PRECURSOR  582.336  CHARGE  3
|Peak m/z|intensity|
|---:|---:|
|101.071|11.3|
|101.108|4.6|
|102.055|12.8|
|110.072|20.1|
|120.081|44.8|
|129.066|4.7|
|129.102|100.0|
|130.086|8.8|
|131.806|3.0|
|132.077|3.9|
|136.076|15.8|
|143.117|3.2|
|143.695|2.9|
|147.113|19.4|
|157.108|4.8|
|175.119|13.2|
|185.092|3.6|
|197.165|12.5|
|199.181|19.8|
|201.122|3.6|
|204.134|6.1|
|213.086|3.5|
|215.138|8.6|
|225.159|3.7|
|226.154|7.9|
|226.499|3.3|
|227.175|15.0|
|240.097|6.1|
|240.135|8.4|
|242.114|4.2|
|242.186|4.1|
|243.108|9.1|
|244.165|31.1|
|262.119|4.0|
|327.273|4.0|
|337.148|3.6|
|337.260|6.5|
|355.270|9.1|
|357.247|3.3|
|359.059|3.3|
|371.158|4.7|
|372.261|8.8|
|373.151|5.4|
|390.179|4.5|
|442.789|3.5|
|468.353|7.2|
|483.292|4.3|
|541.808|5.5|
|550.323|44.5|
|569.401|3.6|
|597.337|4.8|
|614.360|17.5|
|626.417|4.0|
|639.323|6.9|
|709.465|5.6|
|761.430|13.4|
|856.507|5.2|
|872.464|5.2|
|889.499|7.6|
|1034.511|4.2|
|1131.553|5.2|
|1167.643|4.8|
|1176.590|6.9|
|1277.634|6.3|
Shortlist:
#1 KLLITGTEQFNQKPK: 0.99
Molecular formula: C79H133N21O23
Theoretical neutral mass: 1743.9883 Da
Matched intensity: 59%
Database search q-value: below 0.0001
Stretches of unproven order: K1-L2, T7-E8, N11-Q12
Peak assignments:
101.07,imm. Q
101.11,a1
102.06,imm. E
120.08,imm. F
129.10,y1-H2O
130.09,y1-NH3
147.11,y1
225.16,b2-NH3
226.15,y2-H2O
242.19,b2
244.17,y2
327.27,a3
337.26,b3-H2O
355.27,b3
372.26,y3
390.18,QFN internal
468.35,b4
483.29,y4-NH3
569.40,b5
597.34,y5-NH3
614.36,y5
626.42,b6
639.32,y11(2+)
709.47,b7-H2O
761.43,y6
856.51,b8
872.46,y7-NH3
889.50,y7
1176.59,y10
1277.63,y11

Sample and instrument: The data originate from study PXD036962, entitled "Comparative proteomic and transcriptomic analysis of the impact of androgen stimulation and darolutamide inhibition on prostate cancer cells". Material from Homo sapiens was analysed. Conditions of this sample: strain: VCaP; material: prostate cancer cell line. Enzymatic digestion was performed using trypsin. The measurements used Q Exactive Plus as the mass spectrometer and HCD for fragmentation.